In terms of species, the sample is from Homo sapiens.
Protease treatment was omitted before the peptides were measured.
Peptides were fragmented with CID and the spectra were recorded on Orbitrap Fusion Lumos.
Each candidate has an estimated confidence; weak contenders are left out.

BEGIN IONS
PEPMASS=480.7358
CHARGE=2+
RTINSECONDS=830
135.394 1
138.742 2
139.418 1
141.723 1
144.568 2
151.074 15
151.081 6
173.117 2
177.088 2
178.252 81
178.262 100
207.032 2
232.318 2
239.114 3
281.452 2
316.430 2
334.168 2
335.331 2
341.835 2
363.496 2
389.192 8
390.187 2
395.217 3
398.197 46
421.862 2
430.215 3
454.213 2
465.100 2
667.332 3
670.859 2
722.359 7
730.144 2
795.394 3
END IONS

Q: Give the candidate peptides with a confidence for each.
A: THRSGQGAF 99%

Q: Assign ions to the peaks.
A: 398.197 b8(2+), 389.192 b8-18(2+), 722.359 y7, 430.215 y8(2+), 239.114 b2, 667.332 b6, 795.394 b8, 395.217 b3, 334.168 b6(2+)

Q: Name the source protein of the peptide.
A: Large ribosomal subunit protein uL4 (RPL4, P36578), residues 84 to 92.

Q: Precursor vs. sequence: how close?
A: The calculated m/z comes out at 480.7359, for an error of -0.3 ppm.

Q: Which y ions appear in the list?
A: y7 and y8.

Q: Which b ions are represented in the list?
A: b2, b3, b6 and b8.